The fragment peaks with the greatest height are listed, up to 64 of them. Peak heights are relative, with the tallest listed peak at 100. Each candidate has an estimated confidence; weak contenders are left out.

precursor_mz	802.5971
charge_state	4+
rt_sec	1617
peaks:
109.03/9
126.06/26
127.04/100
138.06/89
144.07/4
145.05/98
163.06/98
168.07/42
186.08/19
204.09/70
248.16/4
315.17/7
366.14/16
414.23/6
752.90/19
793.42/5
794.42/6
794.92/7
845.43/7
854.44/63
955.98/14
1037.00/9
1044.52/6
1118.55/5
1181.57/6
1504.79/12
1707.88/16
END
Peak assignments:
248.16,y2 +TK
315.17,b3 +VSQ
414.23,b4 +V
793.42,b7 +LHE
1044.52,b10 +GGH
138.06,HexNAc fragment oxonium
144.07,HexNAc fragment oxonium
168.07,HexNAc-2H2O oxonium
186.08,HexNAc-H2O oxonium
204.09,HexNAc oxonium
366.14,HexHexNAc oxonium
752.90,Y0++
854.44,Y1++
955.98,Y2++
1037.00,Y3++
1504.79,Y0
1707.88,Y1
Call: VSQVLHEGGHN[+1702.5813]VTK (probable, 90%)
Modified residues: an N-glycan of composition HexNAc2Hex8 on N11
Mass error: -0.4 ppm
Backbone bonds with an ion: 5 of 13

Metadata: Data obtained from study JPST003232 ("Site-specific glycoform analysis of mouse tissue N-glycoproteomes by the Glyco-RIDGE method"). The sample was sourced from Mus musculus. The study maps site-specific N-glycoforms across six mouse tissues (kidney, liver, pancreas, spleen, stomach, testis) to compare glycan heterogeneity between tissues. It uses an MS1-based glycopeptide detection method (Glyco-RIDGE). Glycopeptides were desialylated and some were fractionated on reversed-phase (ODS) before LC-MS. Protease: trypsin. Note that the instrument was LTQ Orbitrap Velos.